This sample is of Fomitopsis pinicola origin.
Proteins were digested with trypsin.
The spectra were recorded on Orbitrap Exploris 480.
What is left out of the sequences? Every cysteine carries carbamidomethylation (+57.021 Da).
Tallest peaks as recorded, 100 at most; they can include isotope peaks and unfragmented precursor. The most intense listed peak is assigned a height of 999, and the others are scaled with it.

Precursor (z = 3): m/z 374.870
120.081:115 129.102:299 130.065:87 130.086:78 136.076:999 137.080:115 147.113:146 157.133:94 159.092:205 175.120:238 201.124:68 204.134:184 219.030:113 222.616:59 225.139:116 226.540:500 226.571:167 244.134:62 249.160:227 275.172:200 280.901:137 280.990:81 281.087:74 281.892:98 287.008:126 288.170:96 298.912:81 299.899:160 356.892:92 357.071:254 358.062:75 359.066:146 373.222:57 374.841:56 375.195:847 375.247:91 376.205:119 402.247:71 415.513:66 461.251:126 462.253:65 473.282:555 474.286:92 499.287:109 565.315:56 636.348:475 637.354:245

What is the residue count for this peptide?
A total of 10 residues.

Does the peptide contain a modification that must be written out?
Negative.

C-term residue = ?
That is lysine (K).

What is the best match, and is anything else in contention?
KAVEAYWAGK
Probability: 99%

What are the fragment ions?
147.113: y1, 204.134: y2, 275.172: y3, 461.251: y4, 499.287: b5, 129.102: y1-H2O, 130.086: y1-NH3, 222.616: y4-NH3++, 136.076: imm Y, 159.092: imm W, 137.080: imm Y iso1, 462.253: y4 iso1

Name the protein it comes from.
5-methyltetrahydropteroyltriglutamate--homocysteine S-methyltransferase (DAEQUDRAFT_753808, A0A165U336, Daedalea quercina), residues 20 to 29; it is shared, with other genes numbering 1.

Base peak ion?
You are looking at imm Y at m/z 136.076, which corresponds to the immonium ion of tyrosine.

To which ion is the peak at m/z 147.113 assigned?
Assignment for m/z 147.113: y1, i.e. the last residue (K), charge 1+.